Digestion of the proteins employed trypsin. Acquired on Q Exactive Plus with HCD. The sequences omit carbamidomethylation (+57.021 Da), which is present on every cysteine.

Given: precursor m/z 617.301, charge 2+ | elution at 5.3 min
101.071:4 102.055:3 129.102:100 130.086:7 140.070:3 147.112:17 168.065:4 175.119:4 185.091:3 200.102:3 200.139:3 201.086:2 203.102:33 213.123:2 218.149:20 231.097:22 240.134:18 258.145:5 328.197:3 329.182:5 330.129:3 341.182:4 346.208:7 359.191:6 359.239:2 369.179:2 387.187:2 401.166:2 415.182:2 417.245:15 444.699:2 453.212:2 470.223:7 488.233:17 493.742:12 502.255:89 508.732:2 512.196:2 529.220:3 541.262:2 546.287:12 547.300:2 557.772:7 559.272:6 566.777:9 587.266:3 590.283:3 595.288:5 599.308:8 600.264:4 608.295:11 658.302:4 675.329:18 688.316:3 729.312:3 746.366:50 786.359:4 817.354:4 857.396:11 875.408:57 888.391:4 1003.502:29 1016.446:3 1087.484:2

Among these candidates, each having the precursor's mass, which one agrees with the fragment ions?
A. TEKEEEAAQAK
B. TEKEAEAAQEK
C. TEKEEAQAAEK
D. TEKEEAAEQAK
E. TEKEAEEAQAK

Candidate E. Matched b and y ions stand at 18 for A, 14 for B, 12 for C, 18 for D and 22 for E.

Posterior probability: 99%
Peak annotations: {"immonium Q": 101.071, "immonium E": 102.055, "y1-18": 129.102, "y1-17": 130.086, "y1": 147.112, "int AQ": 200.102, "y2-18": 200.139, "int EA": 201.086, "a2": 203.102, "y2": 218.149, "b2": 231.097, "int EK-18": 240.134, "int EK": 258.145, "y3-18": 328.197, "y3-17": 329.182, "int EAE": 330.129, "b3-18": 341.182, "y3": 346.208, "b3": 359.191, "int EKE-18": 369.179, "int EKE": 387.187, "int AEEA": 401.166, "y4": 417.245, "b8^2": 444.699, "b4-18": 470.223, "b4": 488.233, "y9-17^2": 493.742, "y9^2": 502.255, "b9^2": 508.732, "b5-18": 541.262, "y5": 546.287, "y10-18^2": 557.772, "b5": 559.272, "y10^2": 566.777, "precursor-18^2": 608.295, "y6-17": 658.302, "y6": 675.329, "b6": 688.316, "y7": 746.366, "b7": 817.354, "y8-18": 857.396, "y8": 875.408, "b8": 888.391, "y9": 1003.502, "b9": 1016.446, "b10": 1087.484}